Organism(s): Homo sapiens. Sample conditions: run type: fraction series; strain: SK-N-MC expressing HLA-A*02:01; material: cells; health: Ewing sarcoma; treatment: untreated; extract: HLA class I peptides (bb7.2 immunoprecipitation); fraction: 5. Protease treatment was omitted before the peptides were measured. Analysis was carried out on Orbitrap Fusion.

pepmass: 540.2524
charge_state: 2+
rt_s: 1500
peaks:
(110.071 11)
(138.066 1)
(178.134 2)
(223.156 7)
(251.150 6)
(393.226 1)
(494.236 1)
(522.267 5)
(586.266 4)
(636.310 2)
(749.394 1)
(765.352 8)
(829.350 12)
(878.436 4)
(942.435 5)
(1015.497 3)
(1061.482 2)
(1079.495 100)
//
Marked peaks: 586.266 is y4, 829.350 is y7 +GAD, 942.435 is y8 +L, 251.150 is b2 +HL, 494.236 is b5 +GAD, 522.267 is y4-CH4SO, 765.352 is y7-CH4SO, 878.436 is y8-CH4SO, 223.156 is a2, 1079.495 is prec, 110.071 is Imm-H
Proposed sequence: HLGADTRYM[Oxidation]
Match confidence: 90%
Molecular formula: C45H70N14O15S; Calculated monoisotopic mass: 1078.4866 Da; Explained intensity: 93%; Protein: Homeobox protein Hox-C9 (HOXC9, P31274); Position in protein: 85-93; Species: Homo sapiens; Neutral mass: 1078.490 Da; Order taken from the database: G3-D5, T6-M9